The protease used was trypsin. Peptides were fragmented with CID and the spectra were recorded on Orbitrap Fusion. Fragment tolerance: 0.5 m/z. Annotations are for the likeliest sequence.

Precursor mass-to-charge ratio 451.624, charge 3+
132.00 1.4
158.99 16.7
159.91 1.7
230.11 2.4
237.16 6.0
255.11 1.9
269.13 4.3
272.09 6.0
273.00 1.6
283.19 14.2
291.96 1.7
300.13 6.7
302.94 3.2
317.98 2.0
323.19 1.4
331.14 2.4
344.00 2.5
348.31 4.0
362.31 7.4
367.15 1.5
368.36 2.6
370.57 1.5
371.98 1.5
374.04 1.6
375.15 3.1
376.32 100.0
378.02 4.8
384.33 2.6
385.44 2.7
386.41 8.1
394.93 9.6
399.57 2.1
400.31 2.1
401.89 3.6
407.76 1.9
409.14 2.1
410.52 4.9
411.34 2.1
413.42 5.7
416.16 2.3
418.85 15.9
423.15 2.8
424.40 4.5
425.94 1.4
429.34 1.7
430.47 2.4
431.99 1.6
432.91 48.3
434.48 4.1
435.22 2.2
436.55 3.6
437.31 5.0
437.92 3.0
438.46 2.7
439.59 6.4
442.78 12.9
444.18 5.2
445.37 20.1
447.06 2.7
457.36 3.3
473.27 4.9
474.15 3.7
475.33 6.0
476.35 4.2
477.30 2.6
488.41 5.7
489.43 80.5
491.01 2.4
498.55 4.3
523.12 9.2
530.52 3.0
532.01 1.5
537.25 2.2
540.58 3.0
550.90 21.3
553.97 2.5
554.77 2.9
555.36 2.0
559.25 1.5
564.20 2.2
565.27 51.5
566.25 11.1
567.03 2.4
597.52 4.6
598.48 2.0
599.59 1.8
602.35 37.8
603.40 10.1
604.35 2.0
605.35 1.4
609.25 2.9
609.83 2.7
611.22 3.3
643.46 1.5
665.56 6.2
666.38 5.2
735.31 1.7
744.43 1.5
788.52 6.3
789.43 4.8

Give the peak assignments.
158.99 imm(W), 283.19 b3^2+, 331.14 b1, 376.32 y1, 394.93 y4^2+, 400.31 a2, 432.91 b5^2+, 489.43 y2 or b6^2+, 565.27 b3, 566.25 b3 13C, 602.35 y3, 603.40 y3 13C, 788.52 y4

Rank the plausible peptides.
(tmt)-TPHWLIK(tmt)
Estimated probability: 90%

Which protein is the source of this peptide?
Bifunctional protein PutA (putA, P09546), residues 28 to 34.

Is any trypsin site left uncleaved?
No missed sites.

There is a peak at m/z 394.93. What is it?
Assignment for m/z 394.93: y4^2+, i.e. the last 4 residues (WLIK), charge 2+.

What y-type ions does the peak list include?
y1, y3 and y4.